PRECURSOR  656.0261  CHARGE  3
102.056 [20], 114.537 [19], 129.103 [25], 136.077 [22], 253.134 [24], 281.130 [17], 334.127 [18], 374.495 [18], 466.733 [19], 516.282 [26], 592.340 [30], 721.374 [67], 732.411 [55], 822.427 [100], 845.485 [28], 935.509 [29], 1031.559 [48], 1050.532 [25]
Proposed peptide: VPHLVDAIADLTETGSSLK (highly likely)
PTMs: none
Calculated monoisotopic mass: 1965.0419 Da
Precursor mass error: +7.4 ppm
Backbone bonds with an ion: 7 of 18
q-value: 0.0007
Protein match: ATP phosphoribosyltransferase (hisG, A0A6N7ITV0)
Protein positions: 150-168
Order not shown by the fragments: V1-A7, T14-K19
Matched peaks: 592.340 (y6) | 721.374 (y7) | 822.427 (y8) | 935.509 (y9) | 1050.532 (y10) | 732.411 (b7) | 845.485 (b8) | 1031.559 (b10) | 516.282 (b10++) | 129.103 (y1-H2O) | 102.056 (imm E)

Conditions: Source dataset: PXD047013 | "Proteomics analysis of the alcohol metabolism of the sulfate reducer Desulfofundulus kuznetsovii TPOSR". The sample was taken from Desulfofundulus sp. TPOSR. Sample details: strain: TPOSR (DSM 110707); genome: GCF_011393055.1; material: cells; treatment: methanol (20 mM) as electron donor; time: mid-exponential phase. Protein cleavage by trypsin. Acquired on Orbitrap Exploris 480 with HCD.